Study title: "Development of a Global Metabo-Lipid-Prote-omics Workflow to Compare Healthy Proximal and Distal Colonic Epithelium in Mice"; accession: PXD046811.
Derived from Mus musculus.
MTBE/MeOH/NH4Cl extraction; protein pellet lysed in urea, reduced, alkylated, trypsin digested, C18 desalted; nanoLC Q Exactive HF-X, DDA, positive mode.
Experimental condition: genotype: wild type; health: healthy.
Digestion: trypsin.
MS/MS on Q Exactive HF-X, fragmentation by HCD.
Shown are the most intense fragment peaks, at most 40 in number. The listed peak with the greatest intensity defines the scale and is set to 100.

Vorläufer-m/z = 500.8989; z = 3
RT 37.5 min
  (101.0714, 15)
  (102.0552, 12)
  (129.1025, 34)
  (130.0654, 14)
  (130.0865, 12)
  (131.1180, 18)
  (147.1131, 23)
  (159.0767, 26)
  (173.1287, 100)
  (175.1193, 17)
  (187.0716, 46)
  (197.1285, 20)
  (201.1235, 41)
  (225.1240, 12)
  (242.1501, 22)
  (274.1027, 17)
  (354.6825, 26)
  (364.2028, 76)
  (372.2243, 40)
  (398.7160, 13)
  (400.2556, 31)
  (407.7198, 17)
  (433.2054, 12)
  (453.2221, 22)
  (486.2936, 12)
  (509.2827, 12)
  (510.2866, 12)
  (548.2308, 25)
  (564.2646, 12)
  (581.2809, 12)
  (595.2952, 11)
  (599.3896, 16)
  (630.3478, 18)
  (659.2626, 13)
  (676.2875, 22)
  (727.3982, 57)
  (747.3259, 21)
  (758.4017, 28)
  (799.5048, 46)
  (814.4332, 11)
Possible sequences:
* EQRGPWAQDEER, 90%
Modifications: none; Theoretical neutral mass: 1499.6753 Da; Source protein: Ladinin-1 (Lad1, P57016); Residues: 147-158; Protein's organism: Mus musculus; Stretches of unproven order: E1-W6
Annotation:
  (101.0714, 15) immonium Q
  (102.0552, 12) a1
  (129.1025, 34) ?
  (130.0654, 14) ?
  (130.0865, 12) ?
  (131.1180, 18) ?
  (147.1131, 23) ?
  (159.0767, 26) ?
  (173.1287, 100) ?
  (175.1193, 17) y1
  (187.0716, 46) ?
  (197.1285, 20) ?
  (201.1235, 41) ?
  (225.1240, 12) ?
  (242.1501, 22) ?
  (274.1027, 17) ?
  (354.6825, 26) ?
  (364.2028, 76) ?
  (372.2243, 40) ?
  (398.7160, 13) ?
  (400.2556, 31) ?
  (407.7198, 17) ?
  (433.2054, 12) y3
  (453.2221, 22) b4-H2O
  (486.2936, 12) ?
  (509.2827, 12) ?
  (510.2866, 12) ?
  (548.2308, 25) y4
  (564.2646, 12) ?
  (581.2809, 12) ?
  (595.2952, 11) ?
  (599.3896, 16) ?
  (630.3478, 18) ?
  (659.2626, 13) y5-NH3
  (676.2875, 22) y5
  (727.3982, 57) ?
  (747.3259, 21) y6
  (758.4017, 28) ?
  (799.5048, 46) ?
  (814.4332, 11) ?
Likely interfering peptide: DASPGSPLEK, 2+, precursor 500.75. Ions: y1 147.1131, b2 187.0716, b3 274.1027, y4 486.2936, y6 630.3478, y7 727.3982, y8 814.4332